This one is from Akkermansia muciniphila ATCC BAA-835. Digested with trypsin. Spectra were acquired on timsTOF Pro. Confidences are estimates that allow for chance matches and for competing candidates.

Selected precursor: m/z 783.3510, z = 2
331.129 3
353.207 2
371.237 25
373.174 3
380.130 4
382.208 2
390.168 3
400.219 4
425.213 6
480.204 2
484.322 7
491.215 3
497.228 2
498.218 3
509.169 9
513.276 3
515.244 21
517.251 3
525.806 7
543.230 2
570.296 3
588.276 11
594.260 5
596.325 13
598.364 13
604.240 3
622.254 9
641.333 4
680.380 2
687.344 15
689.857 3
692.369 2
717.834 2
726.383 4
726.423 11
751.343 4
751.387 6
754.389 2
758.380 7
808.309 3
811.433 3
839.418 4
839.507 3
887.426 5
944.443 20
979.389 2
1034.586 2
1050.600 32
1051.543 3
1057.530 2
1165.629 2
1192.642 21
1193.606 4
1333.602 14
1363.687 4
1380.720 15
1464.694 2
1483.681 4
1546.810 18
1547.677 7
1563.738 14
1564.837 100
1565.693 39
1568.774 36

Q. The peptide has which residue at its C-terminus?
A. Arginine, written R.

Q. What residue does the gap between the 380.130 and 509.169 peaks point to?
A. A gap of 129.039 fits glutamate (E), residue mass 129.043.

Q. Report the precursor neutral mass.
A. First m/z − 1.00728, then × 2: 1564.687 Da.

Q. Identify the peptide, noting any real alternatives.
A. MTM(ox)ELGEAVYYSR
Assignment confidence: almost certain

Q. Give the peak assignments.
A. 380.130 [b3], 425.213 [y3], 509.169 [b4], 588.276 [y4], 594.260 [a5], 604.240 [b5-H2O], 622.254 [b5], 687.344 [y5], 717.834 [y12++], 758.380 [y6], 887.426 [y7], 944.443 [y8], 1057.530 [y9], 1333.602 [y11], 1565.693 [precursor]
Probable co-eluting peptide: LASQDPNLQNIPVR, 2+, precursor 782.92. Ions: 371.237 [y3], 400.219 [b4], 484.322 [y4], 515.244 [b5], 598.364 [y5], 726.423 [y6], 839.418 [b8], 839.507 [y7], 1050.600 [y9], 1165.629 [y10], 1380.720 [y12]